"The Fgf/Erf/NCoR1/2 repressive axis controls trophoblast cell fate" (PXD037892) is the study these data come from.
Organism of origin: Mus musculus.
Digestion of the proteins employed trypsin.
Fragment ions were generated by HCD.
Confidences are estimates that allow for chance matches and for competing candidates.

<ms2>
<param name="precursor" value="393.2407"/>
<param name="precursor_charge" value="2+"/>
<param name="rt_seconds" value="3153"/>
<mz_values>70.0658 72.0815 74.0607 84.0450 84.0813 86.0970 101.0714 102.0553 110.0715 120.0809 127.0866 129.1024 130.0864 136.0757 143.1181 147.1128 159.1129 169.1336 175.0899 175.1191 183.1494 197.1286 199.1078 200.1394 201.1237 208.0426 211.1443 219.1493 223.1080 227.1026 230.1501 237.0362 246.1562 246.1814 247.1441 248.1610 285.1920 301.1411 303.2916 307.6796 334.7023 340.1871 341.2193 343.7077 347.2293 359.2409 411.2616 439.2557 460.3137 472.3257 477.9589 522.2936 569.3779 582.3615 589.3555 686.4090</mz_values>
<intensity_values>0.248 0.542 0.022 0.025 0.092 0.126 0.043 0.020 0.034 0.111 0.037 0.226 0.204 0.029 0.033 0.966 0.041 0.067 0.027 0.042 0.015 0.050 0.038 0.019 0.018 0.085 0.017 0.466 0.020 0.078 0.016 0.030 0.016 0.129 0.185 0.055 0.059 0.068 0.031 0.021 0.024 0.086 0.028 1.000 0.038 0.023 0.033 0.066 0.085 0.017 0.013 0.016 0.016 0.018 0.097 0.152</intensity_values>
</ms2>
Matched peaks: 147.11 -> y1, 248.16 -> y2, 347.23 -> y3, 460.31 -> y4, 589.36 -> y5, 686.41 -> y6, 343.71 -> y6 2+, 197.13 -> b2, 439.26 -> b4, 129.10 -> y1-H2O, 130.09 -> y1-NH3, 230.15 -> y2-H2O, 334.70 -> y6-H2O 2+, 169.13 -> a2, 411.26 -> a4, 199.11 -> int(PE-CO), 201.12 -> int(VT), 227.10 -> int(PE), 340.19 -> int(PEL), 70.07 -> immonium P, 72.08 -> immonium V, 74.06 -> immonium T, 84.05 -> immonium E-H2O, 84.08 -> immonium K-NH3, 86.10 -> immonium L/I, 102.06 -> immonium E
Match: VPELVTK
How sure: 99%
PTMs: none; Chemical formula: C36H64N8O11; Monoisotopic mass: 784.4695 Da; Error: -3.3 ppm; Bonds covered: 6 of 6; From protein: Unconventional myosin-XVIIIa (Myo18a, Q9JMH9); Species: Mus musculus; Measured neutral mass: 784.467 Da; Order taken from the database: none